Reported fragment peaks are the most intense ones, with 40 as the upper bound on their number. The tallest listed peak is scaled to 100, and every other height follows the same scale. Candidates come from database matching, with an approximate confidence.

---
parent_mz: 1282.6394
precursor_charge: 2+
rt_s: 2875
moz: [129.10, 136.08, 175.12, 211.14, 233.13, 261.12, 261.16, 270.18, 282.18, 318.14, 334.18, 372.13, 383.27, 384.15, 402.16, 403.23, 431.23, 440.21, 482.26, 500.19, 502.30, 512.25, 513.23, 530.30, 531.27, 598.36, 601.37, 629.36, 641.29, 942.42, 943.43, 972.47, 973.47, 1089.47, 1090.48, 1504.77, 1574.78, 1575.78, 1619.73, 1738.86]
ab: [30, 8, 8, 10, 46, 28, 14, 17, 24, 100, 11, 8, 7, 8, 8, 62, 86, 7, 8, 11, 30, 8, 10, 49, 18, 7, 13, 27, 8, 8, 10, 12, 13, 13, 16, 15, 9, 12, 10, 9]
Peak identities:
261.16  y2+ +NK
972.47  y9+
261.12  b2+ +PY
318.14  b3+ +G
431.23  b4+ +L
629.36  b6+ +VV
129.10  y1-H2O+
513.23  y5-NH3+
641.29  y6-H2O+
1574.78  b14-H2O+
233.13  a2+
403.23  a4+
601.37  a6+
270.18  internal GLV
334.18  internal YGL
372.13  internal PC(cam)N
384.15  internal PGDN
500.19  internal PC(cam)NQ
136.08  imm Y
973.47  y9+ isotope
1575.78  b14-H2O+ isotope
Top candidate: PYGLVVLGFPC(cam)NQFGKQEPGDNK
Posterior probability: 0.90
PTMs: carbamidomethylation on C11 | Chemical formula: C116H174N30O34S | Theoretical neutral mass: 2563.2529 Da | Mass error: +4.4 ppm | Observed mass: 2563.264 Da | Order not shown by the fragments: P1-Y2, L7-F14, G15-D21, N22-K23

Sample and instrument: Recorded for this sample: run type: standard. Dissociation method: HCD. The sample consists of synthetic peptides.